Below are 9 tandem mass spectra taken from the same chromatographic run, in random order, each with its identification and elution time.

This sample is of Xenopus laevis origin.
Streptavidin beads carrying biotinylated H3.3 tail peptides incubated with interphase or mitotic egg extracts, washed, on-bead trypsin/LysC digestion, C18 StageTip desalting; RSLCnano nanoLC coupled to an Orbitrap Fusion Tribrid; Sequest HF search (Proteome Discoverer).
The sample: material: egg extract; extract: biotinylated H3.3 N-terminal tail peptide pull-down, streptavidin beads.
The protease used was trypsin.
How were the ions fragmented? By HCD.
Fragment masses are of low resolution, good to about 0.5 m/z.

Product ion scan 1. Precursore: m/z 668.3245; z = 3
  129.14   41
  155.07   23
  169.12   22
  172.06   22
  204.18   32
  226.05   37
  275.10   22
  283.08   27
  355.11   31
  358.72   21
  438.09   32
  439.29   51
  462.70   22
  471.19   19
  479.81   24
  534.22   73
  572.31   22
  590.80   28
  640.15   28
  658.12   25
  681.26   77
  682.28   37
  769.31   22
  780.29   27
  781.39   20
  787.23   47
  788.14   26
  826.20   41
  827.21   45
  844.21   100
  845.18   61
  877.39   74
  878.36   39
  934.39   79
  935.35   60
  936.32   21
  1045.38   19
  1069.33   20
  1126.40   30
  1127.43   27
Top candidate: ESNRGNEGPQGPVGSVYQK
Confidence: confident
Matched peaks:
275.10	y2
438.09	y3
439.29	y8++
471.19	b9++
640.15	b6-H2O
658.12	b6
681.26	y6
682.28	y6 13C
769.31	b7-H2O
780.29	y7
787.23	b7
788.14	b7 13C
827.21	b8-NH3
844.21	b8
845.18	b8 13C
877.39	y8
878.36	y8 13C
934.39	y9
935.35	y9 13C
1069.33	b10
1126.40	b11
1127.43	b11 13C
RT (min): 19.6

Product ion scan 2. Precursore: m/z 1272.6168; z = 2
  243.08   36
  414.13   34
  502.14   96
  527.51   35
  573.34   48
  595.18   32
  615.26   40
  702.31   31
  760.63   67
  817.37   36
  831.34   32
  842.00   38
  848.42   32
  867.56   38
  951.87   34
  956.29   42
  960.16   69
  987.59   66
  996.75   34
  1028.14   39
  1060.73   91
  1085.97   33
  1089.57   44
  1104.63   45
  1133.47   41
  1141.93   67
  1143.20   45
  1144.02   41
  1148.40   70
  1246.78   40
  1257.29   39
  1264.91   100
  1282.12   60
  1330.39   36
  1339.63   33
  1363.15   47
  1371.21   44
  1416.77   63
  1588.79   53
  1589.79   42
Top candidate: MQQNIVELEEQLEEEEAARQK
Confidence: confident
Matched peaks:
243.08	b2-NH3
502.14	b4 or y4
573.34	y5
615.26	b5
702.31	y6
831.34	y7
956.29	b8
1089.57	y9
1143.20	y19++
1330.39	y11
1588.79	y13
1589.79	y13 13C
RT (min): 75.6

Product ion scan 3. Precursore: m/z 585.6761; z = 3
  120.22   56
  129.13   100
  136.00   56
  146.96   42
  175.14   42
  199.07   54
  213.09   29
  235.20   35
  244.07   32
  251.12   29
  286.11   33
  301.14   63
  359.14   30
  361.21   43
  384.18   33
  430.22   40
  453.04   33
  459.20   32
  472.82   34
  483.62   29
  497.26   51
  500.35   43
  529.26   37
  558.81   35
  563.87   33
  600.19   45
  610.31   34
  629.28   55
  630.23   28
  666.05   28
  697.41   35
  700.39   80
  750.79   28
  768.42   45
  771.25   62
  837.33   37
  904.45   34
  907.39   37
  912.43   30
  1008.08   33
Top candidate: RQVLLSASEAAEVILR
Confidence: confident
Matched peaks:
129.13	a1
175.14	y1
251.12	y4++
384.18	b3
483.62	b9-H2O++
497.26	b4
500.35	y4
563.87	b11++
610.31	b5
629.28	y5
630.23	y5 13C
697.41	b6
700.39	y6
768.42	b7
RT (min): 75.7

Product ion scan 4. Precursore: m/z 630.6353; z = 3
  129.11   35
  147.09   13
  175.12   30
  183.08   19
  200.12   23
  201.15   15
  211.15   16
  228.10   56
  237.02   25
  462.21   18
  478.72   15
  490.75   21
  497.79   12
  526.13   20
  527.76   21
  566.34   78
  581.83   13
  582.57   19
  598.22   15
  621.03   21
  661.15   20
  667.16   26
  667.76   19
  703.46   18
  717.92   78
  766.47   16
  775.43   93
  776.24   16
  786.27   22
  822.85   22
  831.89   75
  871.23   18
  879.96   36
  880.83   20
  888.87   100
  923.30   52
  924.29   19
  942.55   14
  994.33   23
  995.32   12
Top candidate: INLDTSDHAHMEHITR
Confidence: confident
Matched peaks:
175.12	y1
200.12	a2
228.10	b2
462.21	y7++
497.79	y8++
526.13	y4
566.34	y9++
667.16	y11++
717.92	y12++
766.47	y13-H2O++
775.43	y13++
786.27	y6
822.85	y14-H2O++
831.89	y14++
879.96	y15-H2O++
888.87	y15++
923.30	y7
924.29	y7 13C
994.33	y8
995.32	y8 13C
RT (min): 21.1

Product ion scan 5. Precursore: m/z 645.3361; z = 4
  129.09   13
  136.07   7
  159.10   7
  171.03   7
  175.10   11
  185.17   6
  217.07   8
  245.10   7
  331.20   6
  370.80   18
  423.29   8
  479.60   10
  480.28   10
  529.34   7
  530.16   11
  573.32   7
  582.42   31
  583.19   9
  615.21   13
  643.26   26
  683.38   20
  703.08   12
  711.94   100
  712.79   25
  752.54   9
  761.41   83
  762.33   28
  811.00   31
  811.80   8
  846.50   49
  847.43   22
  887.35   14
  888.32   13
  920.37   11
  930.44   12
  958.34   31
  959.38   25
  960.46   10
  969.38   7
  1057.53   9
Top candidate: IREMIPFAVVGSDQEYQINGRR
Confidence: confident
Matched peaks:
175.10	y1
331.20	y2
370.80	b6++
479.60	b8++
529.34	b9++
530.16	b4
582.42	y9++
615.21	y5
643.26	b5
683.38	y11++
711.94	y12++
761.41	y13++
811.00	y14++
846.50	y15++
887.35	b7
920.37	y16++
930.44	a8
958.34	b8
1057.53	b9
RT (min): 68.9

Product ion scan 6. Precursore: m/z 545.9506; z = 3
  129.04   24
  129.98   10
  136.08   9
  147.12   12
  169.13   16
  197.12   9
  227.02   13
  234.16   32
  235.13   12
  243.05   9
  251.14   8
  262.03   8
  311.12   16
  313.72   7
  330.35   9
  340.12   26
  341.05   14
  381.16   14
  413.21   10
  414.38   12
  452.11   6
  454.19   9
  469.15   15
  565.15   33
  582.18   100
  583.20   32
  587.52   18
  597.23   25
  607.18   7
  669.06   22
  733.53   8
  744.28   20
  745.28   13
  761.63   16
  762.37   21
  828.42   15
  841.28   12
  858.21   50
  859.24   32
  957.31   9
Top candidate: KNPEIPVNFSEFSK
Confidence: confident
Matched peaks:
129.04	y1-H2O
147.12	y1
234.16	y2
243.05	b2
340.12	b3
381.16	y3
452.11	b4-NH3
469.15	b4
565.15	b5-NH3
582.18	b5
583.20	b5 13C
597.23	y5
744.28	y6
841.28	y7-NH3
858.21	y7
859.24	y7 13C
957.31	y8
RT (min): 60.9

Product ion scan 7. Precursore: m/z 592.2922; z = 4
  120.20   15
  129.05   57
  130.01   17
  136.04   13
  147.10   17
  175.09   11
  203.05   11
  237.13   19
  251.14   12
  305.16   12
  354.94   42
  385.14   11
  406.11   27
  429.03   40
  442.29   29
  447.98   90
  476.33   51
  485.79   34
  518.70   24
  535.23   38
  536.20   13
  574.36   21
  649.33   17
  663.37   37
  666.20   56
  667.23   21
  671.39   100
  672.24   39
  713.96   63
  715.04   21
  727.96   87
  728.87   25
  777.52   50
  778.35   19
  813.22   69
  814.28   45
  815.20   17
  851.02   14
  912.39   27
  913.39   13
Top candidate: KEEGEAFAREHGLVFMETSAK
Confidence: confident
Matched peaks:
129.05	y1-H2O
147.10	y1
305.16	y3
406.11	y4
429.03	b11+++
447.98	b12+++
485.79	b13+++
518.70	b14+++
535.23	y5
536.20	y5 13C
574.36	b10++
666.20	y6
667.23	y6 13C
671.39	b12++
727.96	b13++
777.52	b14++
813.22	y7
814.28	y7 13C
851.02	b15++
912.39	y8
913.39	y8 13C
RT (min): 43.5

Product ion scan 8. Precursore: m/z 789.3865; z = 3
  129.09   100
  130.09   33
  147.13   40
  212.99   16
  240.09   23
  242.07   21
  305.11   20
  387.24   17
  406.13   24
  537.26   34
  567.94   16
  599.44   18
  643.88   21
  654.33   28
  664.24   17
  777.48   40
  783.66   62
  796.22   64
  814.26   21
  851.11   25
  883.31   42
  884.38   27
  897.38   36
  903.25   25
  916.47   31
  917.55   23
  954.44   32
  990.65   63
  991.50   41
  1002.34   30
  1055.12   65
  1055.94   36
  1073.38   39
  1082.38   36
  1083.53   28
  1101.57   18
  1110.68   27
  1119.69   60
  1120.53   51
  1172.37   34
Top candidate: KEEGEAFAREHGLVFMETSAK
Confidence: confident
Matched peaks:
129.09	y1-H2O
147.13	y1
240.09	b2-H2O
305.11	y3
387.24	b3
406.13	y4
567.94	b15+++
654.33	b17+++
777.48	b14++
783.66	precursor-H2O+++
851.11	b15++
897.38	y16++
916.47	b16++
990.65	y18++
1055.12	y19++
1082.38	y10
1083.53	y10 13C
1101.57	b20-H2O++
1110.68	b20++ or y20-H2O++
1119.69	y20++
RT (min): 43.5

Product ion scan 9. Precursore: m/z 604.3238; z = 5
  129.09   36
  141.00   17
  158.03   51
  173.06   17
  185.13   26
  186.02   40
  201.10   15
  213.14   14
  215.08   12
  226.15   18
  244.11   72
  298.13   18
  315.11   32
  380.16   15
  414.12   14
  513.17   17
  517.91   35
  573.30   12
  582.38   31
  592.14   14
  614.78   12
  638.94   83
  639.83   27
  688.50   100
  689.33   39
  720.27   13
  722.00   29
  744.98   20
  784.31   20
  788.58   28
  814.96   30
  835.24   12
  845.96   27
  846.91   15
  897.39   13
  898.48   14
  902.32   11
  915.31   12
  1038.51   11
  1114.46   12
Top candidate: NAESNAEVKGLDVDSLVIEHIQVNKAPK
Confidence: confident
Matched peaks:
129.09	y1-H2O
158.03	a2
186.02	b2
226.15	y2-H2O
244.11	y2
298.13	y3-NH3 or b3-NH3
315.11	y3 or b3
517.91	y9++
582.38	y10++
614.78	b12++
638.94	y11++
688.50	y12++
722.00	b14++
744.98	y13++
784.31	y7
788.58	y14++
845.96	y15++
897.39	y8
1038.51	y19++
RT (min): 67.3